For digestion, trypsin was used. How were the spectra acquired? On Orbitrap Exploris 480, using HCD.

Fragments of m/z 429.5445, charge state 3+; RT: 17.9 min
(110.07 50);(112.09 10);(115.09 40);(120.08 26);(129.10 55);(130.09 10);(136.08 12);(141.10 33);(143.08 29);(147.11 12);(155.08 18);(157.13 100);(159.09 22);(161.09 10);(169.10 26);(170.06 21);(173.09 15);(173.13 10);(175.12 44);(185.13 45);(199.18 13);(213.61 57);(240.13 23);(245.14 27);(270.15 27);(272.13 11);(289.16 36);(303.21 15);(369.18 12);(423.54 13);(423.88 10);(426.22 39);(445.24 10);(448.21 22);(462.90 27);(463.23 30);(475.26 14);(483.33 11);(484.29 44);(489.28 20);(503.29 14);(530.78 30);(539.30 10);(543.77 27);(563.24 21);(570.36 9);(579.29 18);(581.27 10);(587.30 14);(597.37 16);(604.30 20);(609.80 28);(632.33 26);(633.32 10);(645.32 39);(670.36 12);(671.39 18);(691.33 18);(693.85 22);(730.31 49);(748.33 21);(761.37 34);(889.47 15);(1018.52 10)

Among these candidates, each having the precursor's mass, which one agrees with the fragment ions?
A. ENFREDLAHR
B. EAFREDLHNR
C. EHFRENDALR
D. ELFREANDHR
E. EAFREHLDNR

B

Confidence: confident
Ion assignments:
* 175.12 = y1
* 289.16 = y2
* 426.22 = y3
* 213.61 = y3++
* 539.30 = y4
* 270.15 = y4++
* 543.77 = y8++
* 579.29 = y9++
* 748.33 = b6
* 272.13 = y2-NH3
* 730.31 = b6-H2O
* 173.09 = a2
* 423.54 = precursor-H2O+++
* 110.07 = H immonium
* 112.09 = R-NH3 immonium
* 120.08 = F immonium